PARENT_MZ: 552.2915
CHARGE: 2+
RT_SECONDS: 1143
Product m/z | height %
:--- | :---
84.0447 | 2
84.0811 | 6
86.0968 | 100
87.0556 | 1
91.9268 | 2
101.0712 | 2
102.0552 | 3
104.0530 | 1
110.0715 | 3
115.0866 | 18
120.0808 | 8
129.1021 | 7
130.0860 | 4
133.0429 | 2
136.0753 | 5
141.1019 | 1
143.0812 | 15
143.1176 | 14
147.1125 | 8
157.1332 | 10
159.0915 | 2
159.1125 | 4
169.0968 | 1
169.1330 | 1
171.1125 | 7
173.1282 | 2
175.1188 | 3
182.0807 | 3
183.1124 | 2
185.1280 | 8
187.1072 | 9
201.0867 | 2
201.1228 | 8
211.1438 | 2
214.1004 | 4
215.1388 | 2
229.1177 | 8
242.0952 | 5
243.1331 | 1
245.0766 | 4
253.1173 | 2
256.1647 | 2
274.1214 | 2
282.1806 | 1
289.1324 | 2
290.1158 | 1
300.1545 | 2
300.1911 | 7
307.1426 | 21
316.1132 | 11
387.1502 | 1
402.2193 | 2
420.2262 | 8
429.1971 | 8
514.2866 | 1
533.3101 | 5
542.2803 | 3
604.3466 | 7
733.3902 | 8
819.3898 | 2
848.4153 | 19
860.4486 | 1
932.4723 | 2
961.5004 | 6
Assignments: 84.0447 imm. E-H2O; 84.0811 imm. K-NH3; 86.0968 imm. L/I; 102.0552 imm. E; 115.0866 a(2); 129.1021 y(1)-H2O; 130.0860 y(1)-NH3; 133.0429 imm. C(cam); 143.0812 b(2); 147.1125 y(1); 157.1332 internal AI-CO; 185.1280 internal AI; 201.0867 internal EA; 201.1228 internal ID-CO; 229.1177 internal ID; 245.0766 internal DE; 256.1647 b(3); 274.1214 internal LC[+57.0215]; 289.1324 y(2)-H2O; 290.1158 y(2)-NH3; 300.1545 internal AID; 307.1426 y(2); 316.1132 internal DEA; 420.2262 y(3); 429.1971 internal AIDE; 533.3101 y(4); 604.3466 y(5); 733.3902 y(6); 848.4153 y(7); 961.5004 y(8)
Shortlist:
#1 AAIDEALLC[+57.0215]K: 99%
PTMs: carbamidomethylation on C9 | Chemical formula: C47H82N12O16S | Calculated monoisotopic mass: 1102.5692 Da | Error: -0.7 ppm | Intensity explained: 74% | Backbone bonds with an ion: 8 of 9 | Source protein: Tryptophan synthase beta chain (trpB, A3DER4) | Protein positions: 393-402 | Neutral mass: 1102.568 Da

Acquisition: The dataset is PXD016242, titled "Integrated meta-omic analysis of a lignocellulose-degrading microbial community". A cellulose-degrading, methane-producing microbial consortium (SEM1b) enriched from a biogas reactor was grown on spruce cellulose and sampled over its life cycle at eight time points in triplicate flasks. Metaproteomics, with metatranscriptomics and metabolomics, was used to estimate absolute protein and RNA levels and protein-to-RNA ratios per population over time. Sample details: organism: SEM1b microbial consortium (Ruminiclostridium thermocellum, Coprothermobacter proteolyticus, Methanothermobacter thermautotrophicus and others); material: cells from culture; medium: spruce cellulose medium; time: 18 h. Digestion of the proteins employed trypsin. Acquired on Q Exactive with HCD.